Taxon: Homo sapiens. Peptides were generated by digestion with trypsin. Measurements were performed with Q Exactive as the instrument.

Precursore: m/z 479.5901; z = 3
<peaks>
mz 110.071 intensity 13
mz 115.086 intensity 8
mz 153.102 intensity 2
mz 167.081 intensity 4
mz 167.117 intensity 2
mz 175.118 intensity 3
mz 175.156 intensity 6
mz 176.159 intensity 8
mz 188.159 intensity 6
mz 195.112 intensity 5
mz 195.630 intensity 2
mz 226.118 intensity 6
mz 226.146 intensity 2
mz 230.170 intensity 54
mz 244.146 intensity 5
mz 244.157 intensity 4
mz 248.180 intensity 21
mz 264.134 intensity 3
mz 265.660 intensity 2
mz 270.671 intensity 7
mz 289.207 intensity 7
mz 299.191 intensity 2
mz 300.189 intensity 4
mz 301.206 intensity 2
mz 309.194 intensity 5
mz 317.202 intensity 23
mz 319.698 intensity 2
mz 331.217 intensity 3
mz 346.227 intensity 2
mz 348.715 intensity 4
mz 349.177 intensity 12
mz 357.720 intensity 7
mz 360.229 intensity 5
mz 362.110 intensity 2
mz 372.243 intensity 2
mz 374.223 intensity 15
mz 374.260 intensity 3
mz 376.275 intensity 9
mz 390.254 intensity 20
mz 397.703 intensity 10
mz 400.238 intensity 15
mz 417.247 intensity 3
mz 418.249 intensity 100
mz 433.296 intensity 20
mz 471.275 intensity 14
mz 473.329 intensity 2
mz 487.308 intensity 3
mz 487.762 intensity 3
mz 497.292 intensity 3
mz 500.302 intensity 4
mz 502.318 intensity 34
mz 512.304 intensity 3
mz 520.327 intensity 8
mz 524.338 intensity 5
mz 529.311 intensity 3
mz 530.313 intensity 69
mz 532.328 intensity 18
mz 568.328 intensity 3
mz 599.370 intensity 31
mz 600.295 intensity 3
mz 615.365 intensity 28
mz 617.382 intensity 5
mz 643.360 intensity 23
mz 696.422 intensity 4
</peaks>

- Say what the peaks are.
  376.275 y(1), 433.296 y(2), 600.295 y(3), 349.177 y(4) 2+, 397.703 y(5) 2+, 317.202 b(1), 418.249 b(2), 643.360 b(4), 502.318 y(3)-H3PO4, 599.370 y(4)-H3PO4, 300.189 y(4)-H3PO4 2+, 696.422 y(5)-H3PO4, 348.715 y(5)-H3PO4 2+, 400.238 b(2)-H2O, 497.292 b(3)-H2O, 289.207 a(1), 390.254 a(2), 487.308 a(3), 615.365 a(4), 167.117 internal PP-CO, 195.112 internal PP, 226.118 internal PQ, 362.110 internal PPS(ph), 230.170 tag ion

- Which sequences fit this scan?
  (tmt)-STPQPPS(ph)GK(tmt) 0.99

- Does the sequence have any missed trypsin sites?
  Missed sites: 0.

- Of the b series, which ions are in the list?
  b1, b2 and b4.

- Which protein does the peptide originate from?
  General transcription factor IIF subunit 1 (GTF2F1, P35269), residues 436 to 444.